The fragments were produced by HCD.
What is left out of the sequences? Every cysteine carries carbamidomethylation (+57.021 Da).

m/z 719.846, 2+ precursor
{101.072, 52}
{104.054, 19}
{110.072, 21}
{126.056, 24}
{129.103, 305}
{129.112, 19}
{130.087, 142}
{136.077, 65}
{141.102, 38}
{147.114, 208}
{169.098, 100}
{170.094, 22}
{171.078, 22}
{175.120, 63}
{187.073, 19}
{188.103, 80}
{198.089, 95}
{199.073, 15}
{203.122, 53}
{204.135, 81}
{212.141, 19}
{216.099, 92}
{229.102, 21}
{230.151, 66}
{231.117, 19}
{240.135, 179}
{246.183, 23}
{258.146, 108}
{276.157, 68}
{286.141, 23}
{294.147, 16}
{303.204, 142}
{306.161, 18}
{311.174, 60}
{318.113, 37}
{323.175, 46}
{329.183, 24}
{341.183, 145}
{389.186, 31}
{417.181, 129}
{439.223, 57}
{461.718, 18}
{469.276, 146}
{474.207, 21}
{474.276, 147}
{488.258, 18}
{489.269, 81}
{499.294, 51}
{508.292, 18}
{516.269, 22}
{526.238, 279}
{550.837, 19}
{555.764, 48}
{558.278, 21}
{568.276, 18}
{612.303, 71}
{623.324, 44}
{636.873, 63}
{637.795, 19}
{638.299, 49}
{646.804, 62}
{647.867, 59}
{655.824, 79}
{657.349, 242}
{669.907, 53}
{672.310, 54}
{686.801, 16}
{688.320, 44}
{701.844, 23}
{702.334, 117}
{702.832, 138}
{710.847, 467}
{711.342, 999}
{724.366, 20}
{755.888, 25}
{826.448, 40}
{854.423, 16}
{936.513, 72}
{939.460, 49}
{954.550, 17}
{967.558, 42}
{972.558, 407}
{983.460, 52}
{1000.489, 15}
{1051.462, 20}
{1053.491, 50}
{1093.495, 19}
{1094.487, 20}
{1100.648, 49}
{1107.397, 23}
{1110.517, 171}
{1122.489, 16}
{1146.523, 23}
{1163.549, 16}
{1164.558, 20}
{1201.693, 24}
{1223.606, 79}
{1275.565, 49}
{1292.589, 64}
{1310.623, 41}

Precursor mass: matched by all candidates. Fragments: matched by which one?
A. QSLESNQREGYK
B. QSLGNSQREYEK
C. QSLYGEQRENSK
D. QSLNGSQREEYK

B, which is QSLGNSQREYEK.

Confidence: 0.90
Ions assigned: 101.072 a1; 129.103 y1-H2O; 130.087 y1-NH3; 136.077 Imm-Y; 147.114 y1; 188.103 a2; 198.089 b2-H2O; 199.073 b2-NH3; 216.099 b2; 258.146 y2-H2O; 276.157 y2; 311.174 b3-H2O; 329.183 b3; 439.223 y3; 461.718 y7-NH3 2+; 555.764 y9 2+; 612.303 y10 2+; 637.795 b11-H2O 2+; 646.804 b11 2+; 655.824 y11 2+; 710.847 precursor-H2O 2+; 711.342 precursor-NH3 2+; 724.366 y5; 854.423 b8-NH3; 939.460 y7; 983.460 b9-NH3; 1000.489 b9; 1053.491 y8; 1093.495 y9-NH3; 1110.517 y9; 1146.523 b10-NH3; 1163.549 b10; 1164.558 b10 isotope; 1223.606 y10; 1275.565 b11-NH3; 1292.589 b11; 1310.623 y11